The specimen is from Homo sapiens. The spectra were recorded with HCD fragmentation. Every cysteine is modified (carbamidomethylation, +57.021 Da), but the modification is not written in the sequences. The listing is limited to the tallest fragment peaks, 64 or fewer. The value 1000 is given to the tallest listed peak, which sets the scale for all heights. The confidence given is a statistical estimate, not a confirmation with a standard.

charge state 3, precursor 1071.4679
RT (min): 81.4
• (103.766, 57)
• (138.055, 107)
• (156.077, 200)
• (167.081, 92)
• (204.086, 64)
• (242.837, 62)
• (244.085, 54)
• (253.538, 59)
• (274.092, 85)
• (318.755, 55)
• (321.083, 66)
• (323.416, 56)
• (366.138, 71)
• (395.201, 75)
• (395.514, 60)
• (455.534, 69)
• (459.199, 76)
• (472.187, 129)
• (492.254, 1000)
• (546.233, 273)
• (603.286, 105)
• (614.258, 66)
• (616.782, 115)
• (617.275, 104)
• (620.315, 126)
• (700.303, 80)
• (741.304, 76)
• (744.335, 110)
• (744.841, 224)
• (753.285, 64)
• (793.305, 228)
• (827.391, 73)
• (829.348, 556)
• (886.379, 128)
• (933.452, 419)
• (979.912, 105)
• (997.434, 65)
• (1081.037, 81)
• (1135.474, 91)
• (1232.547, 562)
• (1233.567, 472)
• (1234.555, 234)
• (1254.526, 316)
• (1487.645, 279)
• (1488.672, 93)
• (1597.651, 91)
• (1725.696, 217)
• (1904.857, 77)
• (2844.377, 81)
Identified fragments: [(156.077, "y1"), (395.201, "y4"), (459.199, "b3"), (472.187, "PMDQ internal"), (492.254, "y5"), (546.233, "b4"), (603.286, "y6-NH3"), (616.782, "y12++"), (620.315, "y6"), (700.303, "b6"), (744.335, "y15++"), (829.348, "b7"), (886.379, "b8"), (933.452, "y9"), (979.912, "y19++"), (1135.474, "y11"), (1232.547, "y12"), (1254.526, "b12"), (1487.645, "y15"), (1597.651, "b15"), (1725.696, "b16")]
Best candidate: (ac)-MERSPGEGPSPSPMDQPSAPSDPTDQPPAAH [0.90]
Mods: acetylation on the N-terminus
Calculated monoisotopic mass: 3211.3823 Da
Error: -0.1 ppm
Explained intensity: 64%
Backbone bonds with an ion: 15 of 30
From protein: Extended synaptotagmin-1 (ESYT1, Q9BSJ8)
Protein positions: 1-31
Species: Homo sapiens
Measured neutral mass: 3211.382 Da
Residues the ladder does not order: M1-R3, P5-G6, P9-S12, P13-D15, P17-A19, S21-D22, P23-D25, P28-A30